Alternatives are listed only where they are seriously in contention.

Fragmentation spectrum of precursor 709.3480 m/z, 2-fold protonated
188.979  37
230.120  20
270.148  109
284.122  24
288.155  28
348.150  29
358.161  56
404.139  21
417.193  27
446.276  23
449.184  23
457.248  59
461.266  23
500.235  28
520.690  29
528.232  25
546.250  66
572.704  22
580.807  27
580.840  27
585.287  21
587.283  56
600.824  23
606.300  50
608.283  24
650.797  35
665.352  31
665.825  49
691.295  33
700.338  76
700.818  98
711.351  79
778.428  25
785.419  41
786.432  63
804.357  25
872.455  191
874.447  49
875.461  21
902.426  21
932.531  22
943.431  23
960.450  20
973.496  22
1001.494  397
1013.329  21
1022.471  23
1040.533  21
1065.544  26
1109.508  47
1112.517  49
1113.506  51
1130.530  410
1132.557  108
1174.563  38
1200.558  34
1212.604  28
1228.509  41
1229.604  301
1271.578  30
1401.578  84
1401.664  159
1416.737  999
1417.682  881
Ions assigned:
b3-H2O 270.148
b3 288.155
internal VEE 358.161
b4 417.193
y3 457.248
b5-H2O 528.232
b5 546.250
y9-H2O++ 606.300
y10++ 665.825
parent-H2O++ 700.338
y5 785.419
y6 872.455
b8-H2O 943.431
y7 1001.494
y8-H2O 1112.517
y8-NH3 1113.506
y8 1130.530
y9 1229.604
b10 1271.578
parent 1417.682
Peptide call: STVEESNK(hib)FYK
Probability correct: 85%
Close rivals: STVEESNKFYK(hib) (5%)
Modifications: hydroxyisobutyrylation on K8
Theoretical neutral mass: 1416.6773 Da
Precursor error: +2.9 ppm
Explained intensity: 53%
Protein match: Methylmalonyl-CoA mutase, mitochondrial (Mmut, P16332)
Species: Mus musculus
Measured neutral mass: 1416.681 Da
Order not fixed by the main ion series: N7-K8, F9-Y10

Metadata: Material from Mus musculus was analysed. Recorded for this sample: material: kidney. The sample was digested using trypsin. Source instrument: timsTOF Pro. Note that fragments of known charge are reported as if singly charged.